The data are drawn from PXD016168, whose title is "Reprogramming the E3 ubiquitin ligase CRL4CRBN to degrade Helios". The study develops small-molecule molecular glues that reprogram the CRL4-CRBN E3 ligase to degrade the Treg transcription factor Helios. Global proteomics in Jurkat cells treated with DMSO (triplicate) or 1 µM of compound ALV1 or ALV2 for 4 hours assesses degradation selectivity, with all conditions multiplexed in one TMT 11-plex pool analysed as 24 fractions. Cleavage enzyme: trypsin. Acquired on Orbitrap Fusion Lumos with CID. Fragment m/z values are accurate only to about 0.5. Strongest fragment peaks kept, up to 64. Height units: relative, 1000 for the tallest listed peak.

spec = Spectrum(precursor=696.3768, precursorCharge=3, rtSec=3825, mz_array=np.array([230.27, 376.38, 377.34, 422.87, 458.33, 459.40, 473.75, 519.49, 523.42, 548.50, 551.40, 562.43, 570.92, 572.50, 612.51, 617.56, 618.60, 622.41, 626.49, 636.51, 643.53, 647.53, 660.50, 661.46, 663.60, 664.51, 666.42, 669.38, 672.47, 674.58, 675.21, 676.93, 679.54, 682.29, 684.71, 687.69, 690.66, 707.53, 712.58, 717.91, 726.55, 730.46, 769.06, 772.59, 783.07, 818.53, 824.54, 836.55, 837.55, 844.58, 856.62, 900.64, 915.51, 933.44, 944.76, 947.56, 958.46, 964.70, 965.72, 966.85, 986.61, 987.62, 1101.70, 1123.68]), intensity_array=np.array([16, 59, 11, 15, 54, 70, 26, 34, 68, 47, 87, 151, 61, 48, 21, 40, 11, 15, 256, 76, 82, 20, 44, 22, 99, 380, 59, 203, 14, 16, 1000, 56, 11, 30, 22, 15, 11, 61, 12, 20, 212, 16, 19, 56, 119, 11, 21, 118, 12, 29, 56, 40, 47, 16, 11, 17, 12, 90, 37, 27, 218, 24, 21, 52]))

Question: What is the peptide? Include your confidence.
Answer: [+229.1629]-MQQLNAAHQEALM[+15.9949]K[+229.1629]
Est. probability: 0.99
Competing matches: none found

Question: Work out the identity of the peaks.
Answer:
626.49 b9++
986.61 b7+
726.55 b11++
562.43 b8++
783.07 b12++
836.55 y5+
964.70 y6+
551.40 y7++
636.51 y3+
523.42 y2+
707.53 y4+
376.38 y1+
856.62 b13++
1123.68 b8+
915.51 b6+
965.72 y6+ isotope
844.58 b5+
987.62 b7+ isotope
1101.70 y7+
730.46 b4+
837.55 y5+ isotope
377.34 y1+ isotope

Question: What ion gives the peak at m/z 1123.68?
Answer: The ion observed at m/z 1123.68 is b8+. It represents the first 8 residues (MQQLNAAH), charge 1+.

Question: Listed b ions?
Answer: b4, b5, b6, b7, b8, b9, b11, b12 and b13.